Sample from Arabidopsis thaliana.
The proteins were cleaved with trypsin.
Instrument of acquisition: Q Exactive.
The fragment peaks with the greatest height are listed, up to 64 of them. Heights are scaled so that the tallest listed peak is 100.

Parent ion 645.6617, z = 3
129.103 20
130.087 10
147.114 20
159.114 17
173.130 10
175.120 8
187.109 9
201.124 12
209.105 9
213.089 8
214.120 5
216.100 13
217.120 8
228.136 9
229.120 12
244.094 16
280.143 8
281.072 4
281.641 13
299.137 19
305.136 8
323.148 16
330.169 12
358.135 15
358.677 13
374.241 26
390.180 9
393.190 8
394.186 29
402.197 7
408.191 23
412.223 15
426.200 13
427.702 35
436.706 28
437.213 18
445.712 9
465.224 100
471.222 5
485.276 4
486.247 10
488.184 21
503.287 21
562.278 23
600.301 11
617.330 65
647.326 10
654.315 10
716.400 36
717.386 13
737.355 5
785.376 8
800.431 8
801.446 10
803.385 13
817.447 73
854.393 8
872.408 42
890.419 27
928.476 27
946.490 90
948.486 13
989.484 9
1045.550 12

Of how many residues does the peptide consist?
19 residues long.

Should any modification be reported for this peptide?
No modifications to list.

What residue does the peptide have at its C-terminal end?
Lysine, K.

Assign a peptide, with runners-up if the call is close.
GQHAAPPGSSVETVNENLK, confident

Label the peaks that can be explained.
129.103 -> y1-H2O, 130.087 -> y1-NH3, 147.114 -> y1, 159.114 -> int SV-CO, 173.130 -> int TV-CO, 187.109 -> int SV, 201.124 -> int TV, 209.105 -> int HA, 214.120 -> int VN, 216.100 -> int NE-CO, 228.136 -> int NL, 229.120 -> int VE, 244.094 -> int NE, 280.143 -> int HAA, 281.641 -> b6^2, 305.136 -> b3-H2O, 323.148 -> b3, 330.169 -> b7^2, 358.677 -> b8^2, 374.241 -> y3, 393.190 -> b9-H2O^2, 394.186 -> b4, 402.197 -> b9^2, 426.200 -> int PPGSS, 436.706 -> b10-H2O^2, 445.712 -> b10^2, 465.224 -> b5, 471.222 -> int NENL, 485.276 -> y4-H2O, 486.247 -> b11-H2O^2, 503.287 -> y4, 562.278 -> b6, 600.301 -> y5-NH3, 617.330 -> y5, 716.400 -> y6, 785.376 -> b9-H2O, 803.385 -> b9, 817.447 -> y7, 872.408 -> b10-H2O, 890.419 -> b10, 928.476 -> y8-H2O, 946.490 -> y8, 989.484 -> b11, 1045.550 -> y9